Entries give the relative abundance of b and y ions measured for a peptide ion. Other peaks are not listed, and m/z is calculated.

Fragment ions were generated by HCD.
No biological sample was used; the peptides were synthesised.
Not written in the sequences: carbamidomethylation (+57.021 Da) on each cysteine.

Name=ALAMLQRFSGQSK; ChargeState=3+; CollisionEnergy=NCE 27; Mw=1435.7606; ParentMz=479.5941
Ion m/z	INTENSITY	annotation
147.113	1	y1
185.128	12	b2
234.145	3	y2
256.166	3	b3
469.246	4	y8²⁺
525.788	11	y9²⁺
591.308	21	y10²⁺
626.827	100	y11²⁺
683.369	5	y12²⁺

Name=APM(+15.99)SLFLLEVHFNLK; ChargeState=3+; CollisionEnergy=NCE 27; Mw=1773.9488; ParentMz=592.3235
Ion m/z	INTENSITY	annotation
147.113	13	y1
169.097	27	b2
261.158	13	y4²⁺
329.687	33	y5²⁺
374.240	13	y3
379.221	40	y6²⁺
443.743	13	y7²⁺
500.285	33	y8²⁺
516.249	13	b5
521.308	40	y4
556.827	33	y9²⁺
627.831	7	b11²⁺
630.361	73	y10²⁺
658.367	73	y5
663.317	20	b6
686.903	33	y11²⁺
730.419	100	y12²⁺
757.436	47	y6
758.387	27	b13²⁺
776.401	27	b7
803.937	100	y13²⁺
852.463	20	y14²⁺
886.478	60	y7
889.485	13	b8
999.562	47	y8
1018.528	20	b9
1112.646	20	y9
1259.715	13	y10

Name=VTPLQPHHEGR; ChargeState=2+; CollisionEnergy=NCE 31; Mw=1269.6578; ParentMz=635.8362
Ion m/z	INTENSITY	annotation
175.119	1	y1
201.123	8	b2
232.140	7	y2
318.154	3	y5²⁺
361.183	4	y3
366.680	4	y6²⁺
430.710	4	y7²⁺
487.252	1	y8²⁺
498.242	5	y4
535.778	100	y9²⁺
586.302	15	y10²⁺
635.301	43	y5
732.354	63	y6
860.412	10	y7
973.496	4	y8
1070.549	25	y9

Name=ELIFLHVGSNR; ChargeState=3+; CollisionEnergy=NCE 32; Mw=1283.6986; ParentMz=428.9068
Ion m/z	INTENSITY	annotation
175.119	4	y1
243.134	4	b2
335.175	100	y6²⁺
376.194	3	y3
391.717	25	y7²⁺
433.215	62	y4
465.251	39	y8²⁺
521.793	12	y9²⁺
532.284	67	y5
669.343	33	y6
782.427	9	y7
929.495	2	y8

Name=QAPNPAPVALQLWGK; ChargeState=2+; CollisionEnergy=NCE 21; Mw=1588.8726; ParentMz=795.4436
Ion m/z	INTENSITY	annotation
200.103	5	b2
204.134	4	y2
390.214	3	y3
411.199	3	b4
503.298	1	y4
579.289	4	b6
590.348	7	y11²⁺
631.356	2	y5
695.896	100	y13²⁺
744.440	1	y6
815.477	2	y7
1011.599	23	y9
1082.636	1	y10
1179.688	13	y11
1293.731	1	y12
1390.784	6	y13

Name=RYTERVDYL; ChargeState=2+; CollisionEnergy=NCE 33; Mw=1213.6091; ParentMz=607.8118
Ion m/z	INTENSITY	annotation
132.102	2	y1
295.165	4	y2
353.685	8	b5²⁺
403.219	2	b6²⁺
421.219	2	b3
460.733	100	b7²⁺
542.265	4	b8²⁺
550.262	5	b4
665.362	3	y5
794.404	1	y6
895.452	5	y7
1058.515	8	y8

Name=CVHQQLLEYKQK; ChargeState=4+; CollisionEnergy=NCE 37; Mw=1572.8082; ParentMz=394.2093
Ion m/z	INTENSITY	annotation
147.113	65	y1
199.086	13	b3²⁺
260.106	4	b2
263.116	17	b4²⁺
275.171	85	y2
283.668	28	y4²⁺
327.145	15	b5²⁺
383.687	4	b6²⁺
397.165	100	b3
403.266	76	y3
404.732	9	y6²⁺
525.224	72	b4
566.330	83	y4
653.282	59	b5
695.372	57	y5
766.366	20	b6
808.456	20	y6

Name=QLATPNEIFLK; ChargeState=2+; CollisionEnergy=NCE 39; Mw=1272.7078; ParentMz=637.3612
Ion m/z	INTENSITY	annotation
147.113	57	y1
242.150	32	b2
260.197	43	y2
313.187	25	b3
407.265	64	y3
430.747	21	y7²⁺
520.349	28	y4
649.392	17	y5
763.435	26	y6
860.488	100	y7
961.535	18	y8
1032.572	31	y9

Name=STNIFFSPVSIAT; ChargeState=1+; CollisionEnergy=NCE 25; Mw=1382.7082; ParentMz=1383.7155
Ion m/z	INTENSITY	annotation
303.130	2	b3
391.219	2	y4
416.214	8	b4
563.282	12	b5
587.340	100	y6
674.372	47	y7
710.351	18	b6
797.383	38	b7
821.440	10	y8
894.436	3	b8
968.509	9	y9
993.504	29	b9
1080.536	13	b10
1081.593	2	y10
1193.620	28	b11
1195.636	1	y11
1264.657	25	b12

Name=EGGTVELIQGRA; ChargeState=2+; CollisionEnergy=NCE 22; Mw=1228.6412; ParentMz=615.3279
Ion m/z	INTENSITY	annotation
187.071	22	b2
244.093	10	b3
246.156	5	y2
303.178	54	y3
345.140	33	b4
431.236	82	y4
443.261	2	y8²⁺
444.209	27	b5
493.785	4	y9²⁺
522.296	19	y10²⁺
544.320	71	y5
570.804	50	b11²⁺
573.251	12	b6
657.404	56	y6
686.336	22	b7
786.447	100	y7
799.420	22	b8
885.515	45	y8
927.478	14	b9
984.500	4	b10
986.563	3	y9
1043.584	17	y10

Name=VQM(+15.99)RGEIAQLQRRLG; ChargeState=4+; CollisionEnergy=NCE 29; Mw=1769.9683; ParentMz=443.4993
Ion m/z	INTENSITY	annotation
189.123	5	y2
228.134	4	b2
345.224	3	y3
435.767	2	y7²⁺
466.276	5	y12³⁺
471.286	10	y8²⁺
515.288	54	y13³⁺
527.828	10	y9²⁺
557.974	100	y14³⁺
592.349	2	y10²⁺
620.860	4	y11²⁺
772.428	2	y13²⁺

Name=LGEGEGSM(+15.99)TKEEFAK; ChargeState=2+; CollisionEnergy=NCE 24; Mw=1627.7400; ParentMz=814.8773
Ion m/z	INTENSITY	annotation
147.113	26	y1
171.113	4	b2
218.150	38	y2
300.155	15	b3
365.218	27	y3
486.219	27	b5
494.261	31	y4
572.271	8	y10²⁺
623.304	16	y5
636.792	14	y11²⁺
665.303	100	y12²⁺
706.306	14	b13²⁺
729.824	59	y13²⁺
741.824	23	b14²⁺
751.398	13	y6
758.335	64	y14²⁺
852.446	18	y7
999.482	7	y8
1006.451	12	b10
1086.514	15	y9
1135.494	18	b11
1143.535	54	y10
1264.536	20	b12
1329.599	6	y12
1411.605	17	b13
1482.642	15	b14

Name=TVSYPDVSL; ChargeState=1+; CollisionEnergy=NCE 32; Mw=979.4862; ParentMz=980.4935
Ion m/z	INTENSITY	annotation
201.123	28	b2
219.134	10	y2
288.155	23	b3
318.202	10	y3
451.219	3	b4
530.282	100	y5
663.298	3	b6
693.345	14	y6
762.367	2	b7

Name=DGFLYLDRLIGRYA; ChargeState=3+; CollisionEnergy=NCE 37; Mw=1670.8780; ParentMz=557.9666
Ion m/z	INTENSITY	annotation
173.056	7	b2
253.118	4	y2
320.124	17	b3
424.759	28	y7²⁺
466.241	10	y4
482.272	7	y8²⁺
538.814	32	y9²⁺
579.325	7	y5
620.346	100	y10²⁺
676.888	85	y11²⁺
692.409	7	y6
750.422	9	y12²⁺
778.933	4	y13²⁺